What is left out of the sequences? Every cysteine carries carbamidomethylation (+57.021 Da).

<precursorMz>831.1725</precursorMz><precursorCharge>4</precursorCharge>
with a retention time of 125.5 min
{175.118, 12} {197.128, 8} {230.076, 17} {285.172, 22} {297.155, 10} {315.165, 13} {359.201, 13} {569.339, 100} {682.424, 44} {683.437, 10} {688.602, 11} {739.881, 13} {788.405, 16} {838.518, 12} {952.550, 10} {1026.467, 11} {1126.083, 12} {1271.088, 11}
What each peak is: 175.118 y1+, 359.201 y3+, 569.339 y5+, 285.172 y5++, 682.424 y6+, 838.518 y8+, 952.550 y9+, 1126.083 y20++, 230.076 b3+, 1271.088 b24++, 197.128 int PV
Interpretation: GDGLEQSGTLIPNHSQHEPVWSNGVLPISPR (probable, 90%)
Modified residues: none; Calculated monoisotopic mass: 3320.6538 Da; Intensity explained: 76%; Bond coverage: 9 of 30; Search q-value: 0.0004; Order taken from the database: G1-G3, L4-I11, P12-S22, P27-I28, S29-P30

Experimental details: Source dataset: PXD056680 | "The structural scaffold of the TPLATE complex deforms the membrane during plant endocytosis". The analysed material came from Arabidopsis thaliana. The study determines the structure and flexibility of the plant TPLATE endocytic complex by integrative structural approaches including crosslinking mass spectrometry. Protease for the digest: trypsin.